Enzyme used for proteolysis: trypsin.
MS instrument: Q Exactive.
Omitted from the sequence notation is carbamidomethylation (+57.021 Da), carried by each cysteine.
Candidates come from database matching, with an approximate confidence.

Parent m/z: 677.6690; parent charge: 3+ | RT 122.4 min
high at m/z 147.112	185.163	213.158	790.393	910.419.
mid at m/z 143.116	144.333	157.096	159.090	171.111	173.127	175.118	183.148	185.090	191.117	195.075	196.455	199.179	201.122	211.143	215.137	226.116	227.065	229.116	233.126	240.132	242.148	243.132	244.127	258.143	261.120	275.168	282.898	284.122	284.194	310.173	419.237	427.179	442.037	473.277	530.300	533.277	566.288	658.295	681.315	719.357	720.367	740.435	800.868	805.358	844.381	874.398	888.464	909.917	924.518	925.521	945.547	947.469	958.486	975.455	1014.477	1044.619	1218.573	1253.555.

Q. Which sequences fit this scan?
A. LVAFGTSHGFGLYDYQQK, probability 0.99

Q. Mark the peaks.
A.
147.112  y1
185.163  a2
213.158  b2
258.143  y2-NH3
275.168  y2
284.194  b3
566.288  y4
681.315  y5
800.868  y14++
844.381  y6
874.398  y15++
909.917  y16++
910.419  y16++ iso1
1014.477  y8
1218.573  y10

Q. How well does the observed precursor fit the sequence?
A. Calculation gives m/z 677.6705, hence an error of -2.3 ppm.

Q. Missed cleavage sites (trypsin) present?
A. None were missed.

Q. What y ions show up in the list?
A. y1, y2, y4, y5, y6, y8, y10, y14, y15 and y16.

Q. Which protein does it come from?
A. LLGL scribble cell polarity complex component 2 (LLGL2, A0A671VEE8), residues 596 to 613.